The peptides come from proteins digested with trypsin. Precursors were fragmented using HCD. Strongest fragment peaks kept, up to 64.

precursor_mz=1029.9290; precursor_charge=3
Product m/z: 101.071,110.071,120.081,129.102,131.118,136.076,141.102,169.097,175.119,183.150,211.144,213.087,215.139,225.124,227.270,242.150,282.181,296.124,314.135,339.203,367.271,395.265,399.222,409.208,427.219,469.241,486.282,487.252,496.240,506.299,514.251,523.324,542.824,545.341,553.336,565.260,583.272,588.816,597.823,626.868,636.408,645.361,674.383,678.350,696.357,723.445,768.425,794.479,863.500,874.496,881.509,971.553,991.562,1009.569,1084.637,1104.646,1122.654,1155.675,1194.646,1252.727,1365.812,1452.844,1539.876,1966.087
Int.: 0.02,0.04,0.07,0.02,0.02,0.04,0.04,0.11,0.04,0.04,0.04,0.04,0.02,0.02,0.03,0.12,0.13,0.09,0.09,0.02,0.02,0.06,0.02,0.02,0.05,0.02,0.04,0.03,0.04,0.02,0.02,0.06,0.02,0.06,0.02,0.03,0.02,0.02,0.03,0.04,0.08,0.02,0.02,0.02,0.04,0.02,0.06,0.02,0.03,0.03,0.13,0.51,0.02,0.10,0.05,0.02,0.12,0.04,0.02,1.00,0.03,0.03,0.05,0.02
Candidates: {"IQPIAISASGALPDTLSSLPALPSLEGLTVR": 0.90}
PTMs: none | Formula: C138H235N35O44 | Calculated mass: 3086.7227 Da | Explained intensity: 85% | Cleavages seen: 20 of 30 | Stretches of unproven order: I1-Q2, I4-A5, G10-A11, P13-L16, S24-L25, G27-V30
Peak assignments: 101.07 = immonium Q; 141.10 = int(PA-CO); 169.10 = int(PA); 175.12 = y1; 183.15 = int(PI-CO); 211.14 = int(PI); 213.09 = int(PD); 215.14 = int(TL); 225.12 = b2-NH3; 242.15 = b2; 282.18 = int(PIA); 296.12 = int(PDT-H2O); 314.14 = int(PDT); 339.20 = b3; 395.27 = int(PIAI); 427.22 = int(LPDT); 486.28 = y9^2; 506.30 = b5-NH3; 514.25 = int(PDTLS); 523.32 = b5; 542.82 = y10^2; 545.34 = y5; 553.34 = int(PIAISA); 626.87 = y12^2; 636.41 = b6; 674.38 = y6; 723.45 = b7; 794.48 = b8; 863.50 = b9-H2O; 874.50 = y8; 881.51 = b9; 971.55 = y9; 991.56 = b11-H2O; 1009.57 = b11; 1084.64 = y10; 1104.65 = b12-H2O; 1122.65 = b12; 1155.68 = y11; 1252.73 = y12; 1365.81 = y13; 1452.84 = y14; 1539.88 = y15; 1966.09 = y19